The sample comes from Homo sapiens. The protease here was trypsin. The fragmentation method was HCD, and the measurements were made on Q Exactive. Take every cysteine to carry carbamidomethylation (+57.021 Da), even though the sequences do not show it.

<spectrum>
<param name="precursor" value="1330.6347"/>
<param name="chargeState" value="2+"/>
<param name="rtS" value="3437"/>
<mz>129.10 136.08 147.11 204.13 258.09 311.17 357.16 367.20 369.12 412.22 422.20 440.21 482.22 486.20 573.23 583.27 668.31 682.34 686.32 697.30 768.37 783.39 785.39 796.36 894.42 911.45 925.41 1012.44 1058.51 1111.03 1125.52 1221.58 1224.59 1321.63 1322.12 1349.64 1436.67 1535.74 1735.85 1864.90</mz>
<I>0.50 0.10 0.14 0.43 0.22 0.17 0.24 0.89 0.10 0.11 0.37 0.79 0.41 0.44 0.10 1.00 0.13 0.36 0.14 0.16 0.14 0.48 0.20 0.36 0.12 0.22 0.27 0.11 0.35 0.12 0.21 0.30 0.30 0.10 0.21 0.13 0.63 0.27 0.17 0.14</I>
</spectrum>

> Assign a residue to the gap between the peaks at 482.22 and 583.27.
It works out to 101.05, which fits threonine (T) (residue mass 101.05).

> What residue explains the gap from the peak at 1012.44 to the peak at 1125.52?
The gap is 113.08, which matches leucine or isoleucine (L/I), residue mass 113.08.

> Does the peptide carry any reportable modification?
Modified: yes (cyclisation to pyroglutamate on the N-terminus).

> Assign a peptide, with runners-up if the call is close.
[Gln->pyro-Glu]-QAKEPCVESLVSQYFQTVTDYGK 99%

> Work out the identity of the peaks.
129.10 is y1-H2O, 136.08 is imm Y, 147.11 is y1, 204.13 is y2, 258.09 is internal-PC, 311.17 is b3, 357.16 is internal-PCV, 367.20 is y3, 412.22 is a4, 422.20 is b4-H2O, 440.21 is b4, 482.22 is y4, 486.20 is internal-EPCV, 573.23 is internal-PCVES, 583.27 is y5, 682.34 is y6, 686.32 is internal-PCVESL, 697.30 is b6, 768.37 is y13²⁺, 783.39 is y7, 796.36 is b7, 894.42 is y8-NH3, 911.45 is y8, 925.41 is b8, 1012.44 is b9, 1058.51 is y9, 1111.03 is y19²⁺, 1125.52 is b10, 1221.58 is y10, 1224.59 is b11, 1321.63 is precursor-H2O²⁺, 1322.12 is precursor-NH3²⁺, 1349.64 is y11, 1436.67 is y12, 1535.74 is y13, 1735.85 is y15, 1864.90 is y16

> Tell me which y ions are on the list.
y1, y2, y3, y4, y5, y6, y7, y8, y9, y10, y11, y12, y13, y15, y16 and y19.